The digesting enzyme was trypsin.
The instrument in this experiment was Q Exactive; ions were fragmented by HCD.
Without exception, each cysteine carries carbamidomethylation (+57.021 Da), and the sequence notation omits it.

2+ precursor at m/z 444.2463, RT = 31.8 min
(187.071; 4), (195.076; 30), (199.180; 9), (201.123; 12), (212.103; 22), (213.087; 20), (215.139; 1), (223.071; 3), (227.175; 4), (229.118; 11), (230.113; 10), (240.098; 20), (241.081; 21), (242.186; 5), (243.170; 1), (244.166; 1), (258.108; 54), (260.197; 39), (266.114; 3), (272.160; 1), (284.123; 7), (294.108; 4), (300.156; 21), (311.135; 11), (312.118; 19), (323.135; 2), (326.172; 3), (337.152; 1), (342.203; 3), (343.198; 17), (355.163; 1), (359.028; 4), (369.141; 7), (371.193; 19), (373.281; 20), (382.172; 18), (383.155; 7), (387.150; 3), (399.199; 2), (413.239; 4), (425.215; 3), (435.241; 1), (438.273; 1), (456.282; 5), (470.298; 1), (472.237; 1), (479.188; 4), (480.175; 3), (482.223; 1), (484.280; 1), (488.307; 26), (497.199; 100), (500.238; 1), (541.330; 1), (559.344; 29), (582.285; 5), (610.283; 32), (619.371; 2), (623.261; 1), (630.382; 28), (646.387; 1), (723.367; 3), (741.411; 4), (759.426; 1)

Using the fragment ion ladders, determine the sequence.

From precursor m/z 444.2463 and charge 2+, the neutral mass comes to 886.478 Da.

y ladder (C-terminus first), start = water + proton (19.018):
y2 260.197: +241.179 = a mass that would fit K + L/I
y3 373.281: +113.084 = L/I
y4 488.307: +115.026 = D
y5 559.344: +71.037 = A
y6 630.382: +71.038 = A
y7 759.426: +129.044 = E
From the last y ion to the whole peptide (MH+): 128.06 = Q

Putting the steps together: QEAADL(241.179 Da). This is not a full sequence. Mass does not tell L from I, so L stands for either.

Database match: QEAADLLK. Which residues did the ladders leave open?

LK accounts for the 241.179 gap (calc. 241.179).
The peptide's calculated mass is 886.476 Da.

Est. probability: 99%
Annotation: 497.199 [b5-H2O], 258.108 [b2], 260.197 [y2], 610.283 [b6-H2O], 559.344 [y5], 630.382 [y6], 488.307 [y4], 241.081 [b2-NH3], 300.156 [int(ADL)], 240.098 [b2-H2O], 373.281 [y3], 371.193 [int(AADL)], 312.118 [b3-NH3], 382.172 [b4-H2O], 201.123 [int(DL-CO)], 311.135 [b3-H2O], 229.118 [int(DL)], 230.113 [a2], 199.180 [int(LL-CO)], 383.155 [b4-NH3], 242.186 [y2-H2O], 413.239 [int(ADLL)], 227.175 [int(LL)], 187.071 [int(AD)], 741.411 [y7-H2O], 342.203 [int(DLL)], 387.150 [int(EAAD)], 723.367 [b7-H2O], 759.426 [y7], 243.170 [y2-NH3], 541.330 [y5-H2O], 470.298 [y4-H2O], 435.241 [p-H2O(2+)]